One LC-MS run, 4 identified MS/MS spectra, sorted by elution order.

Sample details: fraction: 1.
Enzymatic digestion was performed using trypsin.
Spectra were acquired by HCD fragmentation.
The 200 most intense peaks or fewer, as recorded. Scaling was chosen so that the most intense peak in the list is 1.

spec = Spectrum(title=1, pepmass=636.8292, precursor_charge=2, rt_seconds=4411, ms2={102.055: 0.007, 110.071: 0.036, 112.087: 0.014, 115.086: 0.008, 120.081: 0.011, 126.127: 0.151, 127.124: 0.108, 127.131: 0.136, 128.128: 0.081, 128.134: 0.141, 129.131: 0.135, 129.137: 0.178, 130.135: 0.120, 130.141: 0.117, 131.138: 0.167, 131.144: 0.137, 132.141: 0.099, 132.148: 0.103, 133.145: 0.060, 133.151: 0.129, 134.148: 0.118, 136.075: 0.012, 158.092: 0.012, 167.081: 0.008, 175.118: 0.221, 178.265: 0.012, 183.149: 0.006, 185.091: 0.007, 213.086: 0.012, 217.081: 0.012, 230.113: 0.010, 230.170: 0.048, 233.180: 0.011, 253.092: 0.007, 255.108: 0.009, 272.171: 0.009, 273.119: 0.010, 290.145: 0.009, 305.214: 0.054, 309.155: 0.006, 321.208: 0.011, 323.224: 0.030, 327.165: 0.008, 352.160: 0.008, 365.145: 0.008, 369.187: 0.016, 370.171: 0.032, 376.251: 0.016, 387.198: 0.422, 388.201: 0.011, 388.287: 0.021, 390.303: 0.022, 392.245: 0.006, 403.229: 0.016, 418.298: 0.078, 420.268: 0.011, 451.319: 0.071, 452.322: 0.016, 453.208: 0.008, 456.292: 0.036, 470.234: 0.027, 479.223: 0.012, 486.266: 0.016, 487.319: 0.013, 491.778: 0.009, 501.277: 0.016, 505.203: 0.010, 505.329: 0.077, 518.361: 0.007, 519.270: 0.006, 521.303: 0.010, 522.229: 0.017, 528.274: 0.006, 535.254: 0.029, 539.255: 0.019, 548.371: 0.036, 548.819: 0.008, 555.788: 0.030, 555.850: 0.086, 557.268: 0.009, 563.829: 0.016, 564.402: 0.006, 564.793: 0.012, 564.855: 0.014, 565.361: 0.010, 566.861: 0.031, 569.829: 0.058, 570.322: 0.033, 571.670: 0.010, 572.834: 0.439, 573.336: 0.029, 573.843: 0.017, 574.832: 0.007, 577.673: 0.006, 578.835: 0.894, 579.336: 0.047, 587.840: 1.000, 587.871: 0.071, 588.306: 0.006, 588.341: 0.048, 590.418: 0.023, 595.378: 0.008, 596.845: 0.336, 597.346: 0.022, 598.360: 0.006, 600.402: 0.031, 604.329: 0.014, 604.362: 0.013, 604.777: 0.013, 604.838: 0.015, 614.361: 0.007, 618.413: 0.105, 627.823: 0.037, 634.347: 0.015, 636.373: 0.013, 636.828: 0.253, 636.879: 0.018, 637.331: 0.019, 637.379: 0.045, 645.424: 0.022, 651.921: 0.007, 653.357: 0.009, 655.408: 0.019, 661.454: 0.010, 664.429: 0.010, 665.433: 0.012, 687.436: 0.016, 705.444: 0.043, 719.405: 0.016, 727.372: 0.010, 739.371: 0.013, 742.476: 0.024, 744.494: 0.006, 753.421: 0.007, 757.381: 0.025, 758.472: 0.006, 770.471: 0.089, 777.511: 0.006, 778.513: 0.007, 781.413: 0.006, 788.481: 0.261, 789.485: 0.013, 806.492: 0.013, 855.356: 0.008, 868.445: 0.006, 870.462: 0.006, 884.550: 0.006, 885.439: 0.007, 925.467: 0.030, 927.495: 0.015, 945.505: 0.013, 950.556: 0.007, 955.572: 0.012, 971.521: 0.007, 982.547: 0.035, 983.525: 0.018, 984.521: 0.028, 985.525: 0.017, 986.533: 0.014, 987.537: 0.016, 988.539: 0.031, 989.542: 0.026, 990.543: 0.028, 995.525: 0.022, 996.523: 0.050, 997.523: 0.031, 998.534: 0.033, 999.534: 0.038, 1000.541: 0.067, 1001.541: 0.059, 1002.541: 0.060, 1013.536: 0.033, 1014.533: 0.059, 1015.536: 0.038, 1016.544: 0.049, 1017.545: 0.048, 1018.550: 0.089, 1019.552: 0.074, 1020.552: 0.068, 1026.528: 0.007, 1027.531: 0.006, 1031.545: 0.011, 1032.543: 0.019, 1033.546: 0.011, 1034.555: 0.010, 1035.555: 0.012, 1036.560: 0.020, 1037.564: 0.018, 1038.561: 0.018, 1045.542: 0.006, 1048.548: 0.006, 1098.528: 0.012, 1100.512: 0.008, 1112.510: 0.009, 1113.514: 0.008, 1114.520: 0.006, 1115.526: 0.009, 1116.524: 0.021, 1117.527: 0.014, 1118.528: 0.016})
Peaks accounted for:
175.118,y1 +R
290.145,y2 +D
387.198,y3 +P
855.356,y7
418.298,b1 +[TMTpro]-L
505.329,b2 +S
618.413,b3 +I
705.444,b4 +S
1098.528,b7 +T[Phospho]PD
158.092,y1-17
273.119,y2-17
369.187,y3-18
370.171,y3-17
470.234,y4-98
557.268,y5-98
757.381,y7-98
487.319,b2-18
600.402,b3-18
687.436,b4-18
788.481,b5-98
868.445,b5-18
390.303,a1
590.418,a3
587.840,p-98(2+)
627.823,p-18(2+)
636.828,p(2+)
185.091,int PD-28
213.086,int PD
112.087,imm R-17
305.214,tag ion
126.127,tag reporter
127.124,tag reporter
127.131,tag reporter
128.128,tag reporter
128.134,tag reporter
129.131,tag reporter
129.137,tag reporter
130.135,tag reporter
130.141,tag reporter
131.138,tag reporter
131.144,tag reporter
132.141,tag reporter
132.148,tag reporter
133.145,tag reporter
133.151,tag reporter
134.148,tag reporter
388.201,y3 M+1
588.341,p-98(2+) M+1
637.331,p(2+) M+1
789.485,b5-98 M+1
Candidate: [TMTpro]-LSIST[Phospho]PDR (0.99)
Modified residues: a TMTpro tag on the N-terminus and phosphorylation on T5
Molecular formula: C45[13C]7H91N12[15N]2O20P
Error: -0.7 ppm

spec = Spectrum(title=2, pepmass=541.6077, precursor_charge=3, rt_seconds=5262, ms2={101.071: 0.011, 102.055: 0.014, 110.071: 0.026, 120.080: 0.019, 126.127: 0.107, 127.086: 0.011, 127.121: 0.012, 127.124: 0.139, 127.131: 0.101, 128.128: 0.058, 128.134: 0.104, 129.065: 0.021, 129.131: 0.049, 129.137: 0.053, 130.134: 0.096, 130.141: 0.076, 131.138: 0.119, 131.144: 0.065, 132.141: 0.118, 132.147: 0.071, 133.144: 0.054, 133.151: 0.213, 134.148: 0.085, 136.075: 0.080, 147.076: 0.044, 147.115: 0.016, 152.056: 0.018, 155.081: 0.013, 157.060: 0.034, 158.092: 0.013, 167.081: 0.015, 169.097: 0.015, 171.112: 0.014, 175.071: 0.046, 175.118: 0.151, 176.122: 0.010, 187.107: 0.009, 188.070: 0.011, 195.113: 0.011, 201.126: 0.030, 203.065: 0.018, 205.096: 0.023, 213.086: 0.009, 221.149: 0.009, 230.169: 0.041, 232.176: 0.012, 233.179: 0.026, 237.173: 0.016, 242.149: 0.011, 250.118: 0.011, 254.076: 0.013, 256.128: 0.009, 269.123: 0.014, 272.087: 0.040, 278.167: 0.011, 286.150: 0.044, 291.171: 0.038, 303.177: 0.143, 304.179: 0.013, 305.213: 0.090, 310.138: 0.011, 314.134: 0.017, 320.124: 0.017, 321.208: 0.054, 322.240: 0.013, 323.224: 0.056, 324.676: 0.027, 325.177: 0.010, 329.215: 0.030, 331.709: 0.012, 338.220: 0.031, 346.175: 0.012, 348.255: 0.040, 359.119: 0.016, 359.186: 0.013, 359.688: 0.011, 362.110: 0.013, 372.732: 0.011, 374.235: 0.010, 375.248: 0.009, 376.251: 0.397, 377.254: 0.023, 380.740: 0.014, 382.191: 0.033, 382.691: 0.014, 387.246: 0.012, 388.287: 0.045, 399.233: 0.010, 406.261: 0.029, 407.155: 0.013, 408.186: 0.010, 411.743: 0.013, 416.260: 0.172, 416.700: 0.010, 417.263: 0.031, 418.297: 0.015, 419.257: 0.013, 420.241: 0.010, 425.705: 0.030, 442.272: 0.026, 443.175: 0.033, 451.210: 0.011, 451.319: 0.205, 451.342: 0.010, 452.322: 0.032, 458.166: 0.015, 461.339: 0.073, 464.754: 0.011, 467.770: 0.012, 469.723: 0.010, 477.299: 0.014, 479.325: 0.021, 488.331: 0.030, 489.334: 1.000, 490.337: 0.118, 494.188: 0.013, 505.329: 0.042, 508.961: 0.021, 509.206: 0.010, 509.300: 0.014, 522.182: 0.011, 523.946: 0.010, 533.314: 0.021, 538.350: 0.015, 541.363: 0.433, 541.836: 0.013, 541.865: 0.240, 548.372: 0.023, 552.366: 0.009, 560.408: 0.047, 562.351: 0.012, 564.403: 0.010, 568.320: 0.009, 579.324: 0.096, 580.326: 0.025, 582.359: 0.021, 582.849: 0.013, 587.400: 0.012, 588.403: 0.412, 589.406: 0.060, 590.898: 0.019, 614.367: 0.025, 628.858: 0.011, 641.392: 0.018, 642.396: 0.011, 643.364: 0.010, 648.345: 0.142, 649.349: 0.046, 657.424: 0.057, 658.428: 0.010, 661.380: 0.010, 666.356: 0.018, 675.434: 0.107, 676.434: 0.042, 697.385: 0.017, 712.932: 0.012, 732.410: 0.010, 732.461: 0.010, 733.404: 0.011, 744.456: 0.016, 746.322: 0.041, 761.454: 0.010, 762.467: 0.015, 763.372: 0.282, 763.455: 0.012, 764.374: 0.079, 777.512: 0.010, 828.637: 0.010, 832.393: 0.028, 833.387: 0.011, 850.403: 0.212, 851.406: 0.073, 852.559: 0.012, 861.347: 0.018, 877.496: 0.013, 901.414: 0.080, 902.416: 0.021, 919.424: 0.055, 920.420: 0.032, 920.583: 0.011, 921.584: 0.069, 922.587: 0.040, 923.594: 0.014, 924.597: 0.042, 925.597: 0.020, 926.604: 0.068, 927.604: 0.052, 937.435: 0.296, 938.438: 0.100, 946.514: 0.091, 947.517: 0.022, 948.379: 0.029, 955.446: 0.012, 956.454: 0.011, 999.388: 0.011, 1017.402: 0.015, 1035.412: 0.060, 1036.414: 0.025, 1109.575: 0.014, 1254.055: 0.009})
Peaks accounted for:
175.118,y1 +R
303.177,y2 +Q
416.260,y3 +L
579.324,y4 +Y
746.322,y5 +S[Phospho]
861.347,y6 +D
948.379,y7 +S
1035.412,y8 +S
376.251,b1 +[TMTpro]-A
489.334,b2 +L
588.403,b3 +V
675.434,b4 +S
762.467,b5 +S
877.496,b6 +D
158.092,y1-17
286.150,y2-17
399.233,y3-17
648.345,y5-98
324.676,y5-98(2+)
763.372,y6-98
382.191,y6-98(2+)
850.403,y7-98
425.705,y7-98(2+)
937.435,y8-98
1017.402,y8-18
509.206,y8-18(2+)
657.424,b4-18
744.456,b5-18
946.514,b7-98
1109.575,b8-98
348.255,a1
461.339,a2
560.408,a3
147.076,int SS-28
157.060,int SS-18
169.097,int VS-18
175.071,int SS
187.107,int VS
203.065,int SD
242.149,int LQ
101.071,imm Q
136.075,imm Y
305.213,tag ion
126.127,tag reporter
127.121,tag reporter
127.124,tag reporter
127.131,tag reporter
128.128,tag reporter
128.134,tag reporter
129.131,tag reporter
129.137,tag reporter
130.134,tag reporter
130.141,tag reporter
131.138,tag reporter
131.144,tag reporter
132.141,tag reporter
132.147,tag reporter
133.144,tag reporter
133.151,tag reporter
134.148,tag reporter
176.122,y1 M+1
304.179,y2 M+1
325.177,y5-98(2+) M+1
377.254,b1 M+1
382.691,y6-98(2+) M+1
417.263,y3 M+1
490.337,b2 M+1
580.326,y4 M+1
589.406,b3 M+1
649.349,y5-98 M+1
658.428,b4-18 M+1
676.434,b4 M+1
764.374,y6-98 M+1
851.406,y7-98 M+1
938.438,y8-98 M+1
947.517,b7-98 M+1
1036.414,y8 M+1
Candidate: [TMTpro]-ALVSSDS[Phospho]YLQR (0.99)
Modified residues: a TMTpro tag on the N-terminus and phosphorylation on S7
Molecular formula: C61[13C]7H113N16[15N]2O25P
Error: -1.5 ppm

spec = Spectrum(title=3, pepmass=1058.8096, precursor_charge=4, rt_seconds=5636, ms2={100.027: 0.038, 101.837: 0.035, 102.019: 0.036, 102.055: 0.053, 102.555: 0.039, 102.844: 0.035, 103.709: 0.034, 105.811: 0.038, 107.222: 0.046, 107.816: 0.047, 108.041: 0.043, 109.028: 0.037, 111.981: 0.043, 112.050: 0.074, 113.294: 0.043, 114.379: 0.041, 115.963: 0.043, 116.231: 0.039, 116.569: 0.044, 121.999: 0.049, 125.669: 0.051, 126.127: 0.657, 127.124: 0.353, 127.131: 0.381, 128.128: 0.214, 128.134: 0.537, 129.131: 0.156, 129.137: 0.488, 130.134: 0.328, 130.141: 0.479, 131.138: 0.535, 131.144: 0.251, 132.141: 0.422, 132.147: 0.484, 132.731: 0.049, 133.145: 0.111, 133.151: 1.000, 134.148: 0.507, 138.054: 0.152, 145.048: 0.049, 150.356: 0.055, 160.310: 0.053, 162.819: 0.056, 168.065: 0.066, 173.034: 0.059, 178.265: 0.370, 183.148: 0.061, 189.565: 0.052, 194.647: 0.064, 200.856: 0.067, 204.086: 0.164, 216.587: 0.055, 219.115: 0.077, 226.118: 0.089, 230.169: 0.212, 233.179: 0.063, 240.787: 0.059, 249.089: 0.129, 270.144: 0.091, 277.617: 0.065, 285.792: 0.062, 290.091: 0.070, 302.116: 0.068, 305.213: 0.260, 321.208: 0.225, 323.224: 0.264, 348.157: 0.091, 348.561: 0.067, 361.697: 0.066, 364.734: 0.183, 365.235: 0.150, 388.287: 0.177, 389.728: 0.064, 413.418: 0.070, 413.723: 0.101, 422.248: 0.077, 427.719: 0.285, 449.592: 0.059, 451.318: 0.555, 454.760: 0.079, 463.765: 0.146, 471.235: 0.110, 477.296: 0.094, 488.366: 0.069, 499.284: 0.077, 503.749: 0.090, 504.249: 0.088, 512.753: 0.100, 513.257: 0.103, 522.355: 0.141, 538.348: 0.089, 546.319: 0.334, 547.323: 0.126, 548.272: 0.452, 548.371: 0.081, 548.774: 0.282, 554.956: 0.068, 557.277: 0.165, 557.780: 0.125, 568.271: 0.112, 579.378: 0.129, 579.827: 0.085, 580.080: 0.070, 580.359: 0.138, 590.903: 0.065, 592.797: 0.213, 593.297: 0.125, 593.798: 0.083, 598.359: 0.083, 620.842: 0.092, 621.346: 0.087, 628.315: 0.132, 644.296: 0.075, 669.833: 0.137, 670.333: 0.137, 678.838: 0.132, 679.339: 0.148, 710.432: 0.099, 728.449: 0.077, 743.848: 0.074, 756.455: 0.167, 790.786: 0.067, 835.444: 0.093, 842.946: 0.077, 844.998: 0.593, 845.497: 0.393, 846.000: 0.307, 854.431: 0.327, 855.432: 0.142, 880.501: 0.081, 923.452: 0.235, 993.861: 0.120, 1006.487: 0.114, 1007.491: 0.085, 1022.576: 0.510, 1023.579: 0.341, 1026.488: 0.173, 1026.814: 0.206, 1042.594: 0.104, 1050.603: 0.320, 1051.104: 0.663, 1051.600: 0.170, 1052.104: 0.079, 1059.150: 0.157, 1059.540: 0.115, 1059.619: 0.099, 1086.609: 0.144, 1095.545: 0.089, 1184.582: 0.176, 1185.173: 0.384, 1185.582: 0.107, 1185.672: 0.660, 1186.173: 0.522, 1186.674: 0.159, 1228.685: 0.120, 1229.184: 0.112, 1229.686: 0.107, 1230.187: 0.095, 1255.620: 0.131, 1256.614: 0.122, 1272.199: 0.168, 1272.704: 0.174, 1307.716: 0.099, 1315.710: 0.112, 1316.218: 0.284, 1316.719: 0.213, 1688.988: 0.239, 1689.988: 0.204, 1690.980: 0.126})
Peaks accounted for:
451.318,y1 +K[TMTpro]
522.355,y2 +A
710.432,y4 +ST
1022.576,y7 +PSQ
1688.988,y10 +PHK[TMTpro]
844.998,y10(2+)
1050.603,y14(2+)
1185.173,y17(2+) +PAT
1228.685,y18(2+) +S
1272.199,y19(2+) +S
1315.710,y20(2+) +S
477.296,b2 +[TMTpro]-TA
644.296,b3 +S[Phospho]
854.431,b5 +PL
1184.582,b9
1255.620,b10 +A
546.319,b3-98
756.455,b5-98
923.452,b6-18
1095.545,b8-18
1086.609,b9-98
270.144,int PAT
348.157,int TM[Oxidation]V
568.271,int PATPSN
305.213,tag ion
126.127,tag reporter
127.124,tag reporter
127.131,tag reporter
128.128,tag reporter
128.134,tag reporter
129.131,tag reporter
129.137,tag reporter
130.134,tag reporter
130.141,tag reporter
131.138,tag reporter
131.144,tag reporter
132.141,tag reporter
132.147,tag reporter
133.145,tag reporter
133.151,tag reporter
134.148,tag reporter
547.323,b3-98 M+1
845.497,y10(2+) M+1
846.000,y10(2+) M+2
855.432,b5 M+1
1023.579,y7 M+1
1051.104,y14(2+) M+1
1051.600,y14(2+) M+2
1052.104,y14(2+) M+3
1185.582,b9 M+1
1185.672,y17(2+) M+1
1186.173,y17(2+) M+2
1186.674,y17(2+) M+3
1229.184,y18(2+) M+1
1229.686,y18(2+) M+2
1230.187,y18(2+) M+3
1256.614,b10 M+1
1272.704,y19(2+) M+1
1316.218,y20(2+) M+1
1316.719,y20(2+) M+2
1689.988,y10 M+1
1690.980,y10 M+2
Candidate: [TMTpro]-TAS[Phospho]PLSTAAATM[Oxidation]VSSSPATPSNIPHK[TMTpro]PSQSTAK[TMTpro] (0.90)
Modified residues: a TMTpro tag on the N-terminus, phosphorylation on S3, oxidation on M12, a TMTpro tag on K26 and a TMTpro tag on K33
Molecular formula: C160[13C]21H303N42[15N]6O62PS
Error: +1.8 ppm

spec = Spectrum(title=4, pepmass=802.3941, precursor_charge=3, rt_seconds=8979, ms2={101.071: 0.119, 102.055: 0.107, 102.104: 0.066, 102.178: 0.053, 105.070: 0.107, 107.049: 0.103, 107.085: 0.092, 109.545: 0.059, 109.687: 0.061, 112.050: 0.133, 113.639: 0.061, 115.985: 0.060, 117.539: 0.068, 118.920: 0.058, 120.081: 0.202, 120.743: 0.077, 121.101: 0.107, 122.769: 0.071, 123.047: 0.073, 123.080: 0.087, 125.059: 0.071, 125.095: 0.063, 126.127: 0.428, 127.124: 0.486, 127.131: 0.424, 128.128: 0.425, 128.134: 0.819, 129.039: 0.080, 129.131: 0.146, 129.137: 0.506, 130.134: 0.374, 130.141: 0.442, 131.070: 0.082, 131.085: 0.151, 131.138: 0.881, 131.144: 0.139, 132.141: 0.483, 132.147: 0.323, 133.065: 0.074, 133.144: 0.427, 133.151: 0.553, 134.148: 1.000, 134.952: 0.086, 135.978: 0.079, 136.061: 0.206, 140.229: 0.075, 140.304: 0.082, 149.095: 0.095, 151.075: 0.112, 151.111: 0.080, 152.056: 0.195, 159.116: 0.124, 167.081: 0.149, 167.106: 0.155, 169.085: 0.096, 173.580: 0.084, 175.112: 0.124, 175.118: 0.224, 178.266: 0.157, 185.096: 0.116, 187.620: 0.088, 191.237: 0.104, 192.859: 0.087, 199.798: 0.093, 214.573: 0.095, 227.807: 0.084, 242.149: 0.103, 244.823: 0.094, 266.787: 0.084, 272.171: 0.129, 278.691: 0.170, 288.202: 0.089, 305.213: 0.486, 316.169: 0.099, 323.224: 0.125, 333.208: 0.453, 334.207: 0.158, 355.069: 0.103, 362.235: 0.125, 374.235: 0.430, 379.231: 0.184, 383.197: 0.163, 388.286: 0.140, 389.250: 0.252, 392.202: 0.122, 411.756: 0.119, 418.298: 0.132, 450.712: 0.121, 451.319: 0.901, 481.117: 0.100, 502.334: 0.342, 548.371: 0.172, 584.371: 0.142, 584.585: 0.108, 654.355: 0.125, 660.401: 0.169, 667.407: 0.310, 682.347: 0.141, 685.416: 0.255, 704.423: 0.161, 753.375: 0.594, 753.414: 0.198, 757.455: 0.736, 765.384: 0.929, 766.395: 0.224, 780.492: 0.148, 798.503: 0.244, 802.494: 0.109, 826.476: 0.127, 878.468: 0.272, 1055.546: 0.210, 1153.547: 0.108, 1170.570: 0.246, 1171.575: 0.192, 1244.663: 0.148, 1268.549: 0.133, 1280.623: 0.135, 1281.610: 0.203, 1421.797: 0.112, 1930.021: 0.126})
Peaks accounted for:
175.118,y1 +R
288.202,y2 +L
389.250,y3 +T
502.334,y4 +L
660.401,y6 +GT
757.455,y7 +P
379.231,y7(2+)
1268.549,y11
682.347,b3 +[TMTpro]-S[Phospho]PL
826.476,y8-98
1055.546,y10-98
1170.570,y11-98
584.371,b3-98
685.416,b4-98
765.384,b4-18
798.503,b5-98
878.468,b5-18
654.355,a3
101.071,imm Q
305.213,tag ion
126.127,tag reporter
127.124,tag reporter
127.131,tag reporter
128.128,tag reporter
128.134,tag reporter
129.131,tag reporter
129.137,tag reporter
130.134,tag reporter
130.141,tag reporter
131.138,tag reporter
131.144,tag reporter
132.141,tag reporter
132.147,tag reporter
133.144,tag reporter
133.151,tag reporter
134.148,tag reporter
766.395,b4-18 M+1
1171.575,y11-98 M+1
Candidate: [TMTpro]-S[Phospho]PLTILQDDNS[Phospho]PGTLTLR (0.99)
Modified residues: a TMTpro tag on the N-terminus, phosphorylation on S1 and phosphorylation on S11
Molecular formula: C91[13C]7H168N24[15N]2O39P2
Error: -0.3 ppm